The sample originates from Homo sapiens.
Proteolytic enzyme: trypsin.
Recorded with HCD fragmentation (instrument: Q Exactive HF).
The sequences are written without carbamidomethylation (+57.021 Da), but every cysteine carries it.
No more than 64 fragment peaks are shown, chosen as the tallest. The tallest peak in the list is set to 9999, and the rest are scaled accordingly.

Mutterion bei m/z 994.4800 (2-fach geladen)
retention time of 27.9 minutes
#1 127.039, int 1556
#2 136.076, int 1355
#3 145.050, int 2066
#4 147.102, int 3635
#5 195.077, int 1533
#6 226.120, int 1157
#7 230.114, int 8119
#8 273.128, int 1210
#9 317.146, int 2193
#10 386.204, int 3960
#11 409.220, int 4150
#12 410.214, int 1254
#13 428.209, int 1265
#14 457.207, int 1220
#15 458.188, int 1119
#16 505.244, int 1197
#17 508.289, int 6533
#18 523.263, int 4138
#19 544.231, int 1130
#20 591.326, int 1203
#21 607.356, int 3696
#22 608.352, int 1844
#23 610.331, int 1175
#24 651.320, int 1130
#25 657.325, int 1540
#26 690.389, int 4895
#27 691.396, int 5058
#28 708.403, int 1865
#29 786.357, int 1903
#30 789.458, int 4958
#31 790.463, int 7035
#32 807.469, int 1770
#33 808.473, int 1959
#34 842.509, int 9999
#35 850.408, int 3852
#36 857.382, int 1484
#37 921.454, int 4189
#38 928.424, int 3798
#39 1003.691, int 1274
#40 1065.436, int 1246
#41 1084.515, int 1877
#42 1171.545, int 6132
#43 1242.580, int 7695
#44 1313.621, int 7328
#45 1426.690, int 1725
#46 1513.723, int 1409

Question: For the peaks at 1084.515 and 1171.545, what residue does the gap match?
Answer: The interval measures 87.030 and matches serine (S), residue mass 87.032.

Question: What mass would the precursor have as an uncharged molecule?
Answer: It comes to 1986.945 Da, via (m/z − 1.00728) × 2.

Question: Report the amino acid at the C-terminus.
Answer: Alanine (A).

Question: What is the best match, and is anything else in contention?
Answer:
  TQSSASLAASYAAQQHPQAA: 0.99

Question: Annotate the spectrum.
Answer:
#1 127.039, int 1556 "n/a"
#2 136.076, int 1355 "immonium Y"
#3 145.050, int 2066 "n/a"
#4 147.102, int 3635 "n/a"
#5 195.077, int 1533 "n/a"
#6 226.120, int 1157 "internal PQ"
#7 230.114, int 8119 "b2"
#8 273.128, int 1210 "n/a"
#9 317.146, int 2193 "b3"
#10 386.204, int 3960 "y4"
#11 409.220, int 4150 "n/a"
#12 410.214, int 1254 "n/a"
#13 428.209, int 1265 "n/a"
#14 457.207, int 1220 "b5-18"
#15 458.188, int 1119 "b5-17"
#16 505.244, int 1197 "n/a"
#17 508.289, int 6533 "n/a"
#18 523.263, int 4138 "y5"
#19 544.231, int 1130 "b6-18"
#20 591.326, int 1203 "n/a"
#21 607.356, int 3696 "n/a"
#22 608.352, int 1844 "n/a"
#23 610.331, int 1175 "n/a"
#24 651.320, int 1130 "y6"
#25 657.325, int 1540 "y13^2"
#26 690.389, int 4895 "n/a"
#27 691.396, int 5058 "n/a"
#28 708.403, int 1865 "n/a"
#29 786.357, int 1903 "n/a"
#30 789.458, int 4958 "n/a"
#31 790.463, int 7035 "n/a"
#32 807.469, int 1770 "n/a"
#33 808.473, int 1959 "n/a"
#34 842.509, int 9999 "n/a"
#35 850.408, int 3852 "y8"
#36 857.382, int 1484 "n/a"
#37 921.454, int 4189 "y9"
#38 928.424, int 3798 "n/a"
#39 1003.691, int 1274 "n/a"
#40 1065.436, int 1246 "n/a"
#41 1084.515, int 1877 "y10"
#42 1171.545, int 6132 "y11"
#43 1242.580, int 7695 "y12"
#44 1313.621, int 7328 "y13"
#45 1426.690, int 1725 "y14"
#46 1513.723, int 1409 "y15"

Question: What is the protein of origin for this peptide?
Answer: RNA-binding protein 14 (RBM14, Q96PK6), residues 518 to 537.

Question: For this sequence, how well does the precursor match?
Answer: The m/z calculates to 994.4770, so the error is +3.0 ppm.